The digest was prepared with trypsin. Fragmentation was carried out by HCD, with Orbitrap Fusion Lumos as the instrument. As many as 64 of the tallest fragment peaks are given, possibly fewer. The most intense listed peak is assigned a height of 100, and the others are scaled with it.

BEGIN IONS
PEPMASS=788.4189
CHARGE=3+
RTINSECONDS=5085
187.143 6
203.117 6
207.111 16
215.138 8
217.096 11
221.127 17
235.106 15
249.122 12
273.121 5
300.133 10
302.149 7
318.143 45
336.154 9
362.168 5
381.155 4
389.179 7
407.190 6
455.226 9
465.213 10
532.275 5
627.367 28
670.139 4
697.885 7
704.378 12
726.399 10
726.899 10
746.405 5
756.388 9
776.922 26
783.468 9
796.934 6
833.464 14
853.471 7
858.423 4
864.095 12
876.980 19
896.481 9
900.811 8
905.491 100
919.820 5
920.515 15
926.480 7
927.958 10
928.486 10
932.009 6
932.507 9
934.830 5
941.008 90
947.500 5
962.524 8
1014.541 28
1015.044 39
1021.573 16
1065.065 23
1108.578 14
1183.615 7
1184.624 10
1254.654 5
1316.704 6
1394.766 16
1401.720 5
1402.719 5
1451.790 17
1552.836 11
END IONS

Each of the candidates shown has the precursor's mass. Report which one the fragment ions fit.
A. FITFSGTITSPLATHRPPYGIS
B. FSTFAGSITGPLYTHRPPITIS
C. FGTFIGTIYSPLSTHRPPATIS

The answer is FSTFAGSITGPLYTHRPPITIS, option B. Matched b and y ions stand at 2 for A, 19 for B and 1 for C.

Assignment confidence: confident
Fragment assignments: 627.367: y(6) | 783.468: y(7) | 1021.573: y(9) | 1184.624: y(10) | 1394.766: y(12) | 697.885: y(12)(2+) | 1451.790: y(13) | 726.399: y(13)(2+) | 1552.836: y(14) | 776.922: y(14)(2+) | 833.464: y(15)(2+) | 876.980: y(16)(2+) | 905.491: y(17)(2+) | 941.008: y(18)(2+) | 1014.541: y(19)(2+) | 1065.065: y(20)(2+) | 1108.578: y(21)(2+) | 235.106: b(2) | 336.154: b(3) | 896.481: y(17)-H2O(2+) | 932.009: y(18)-H2O(2+) | 217.096: b(2)-H2O | 318.143: b(3)-H2O | 465.213: b(4)-H2O | 207.111: a(2) | 187.143: int(IT-CO) | 215.138: int(IT) | 221.127: int(TF-CO) | 249.122: int(TF) | 407.190: int(STFA) | 726.899: y(13)(2+) 13C | 932.507: y(18)-H2O(2+) 13C | 1015.044: y(19)(2+) 13C